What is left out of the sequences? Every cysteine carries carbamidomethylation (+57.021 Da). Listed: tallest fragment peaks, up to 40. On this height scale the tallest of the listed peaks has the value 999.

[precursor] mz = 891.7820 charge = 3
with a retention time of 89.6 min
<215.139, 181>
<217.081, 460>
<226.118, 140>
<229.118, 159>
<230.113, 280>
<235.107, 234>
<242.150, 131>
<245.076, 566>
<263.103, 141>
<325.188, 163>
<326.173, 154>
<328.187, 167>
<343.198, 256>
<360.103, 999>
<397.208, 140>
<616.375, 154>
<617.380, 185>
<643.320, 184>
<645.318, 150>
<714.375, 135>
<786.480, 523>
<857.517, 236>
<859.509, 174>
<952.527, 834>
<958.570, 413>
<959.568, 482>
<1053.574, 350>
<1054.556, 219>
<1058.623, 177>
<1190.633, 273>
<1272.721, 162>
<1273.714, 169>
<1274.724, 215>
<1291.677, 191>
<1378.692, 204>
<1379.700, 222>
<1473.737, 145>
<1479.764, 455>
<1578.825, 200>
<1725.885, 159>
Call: DEDFVTQLFVTSTHTPVLFFSSR (prob. 99%)
Error: +4.5 ppm
Explained intensity: 58%
Bonds covered: 11 of 22
Peaks accounted for: a2 at 217.081 | internal-TQ at 230.113 | internal-FS at 235.107 | internal-QL at 242.150 | b2 at 245.076 | internal-DF at 263.103 | internal-TQL-H2O at 325.188 | internal-TQL at 343.198 | b3 at 360.103 | y5 at 643.320 | y8 at 952.527 | y9 at 1053.574 | y10 at 1190.633 | y11 at 1291.677 | y12 at 1378.692 | y12 13C at 1379.700 | y13 at 1479.764 | y14 at 1578.825 | y15 at 1725.885
Likely co-fragmented peptide: VGDWALAVGNPFGLGGTVTAGIVSALAR (3+), giving y6 at 616.375 | y8 at 786.480 | y9 at 857.517 | y10 at 958.570 | y14 at 1272.721

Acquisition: Sample from Hyphomicrobium sp. MC8b. Sample details: strain: MC8b; material: cells; medium: mineral minimal medium; time: exponential phase; genome: PRJEB40967. The enzyme used for digestion was trypsin. Acquisition instrument: Q Exactive HF.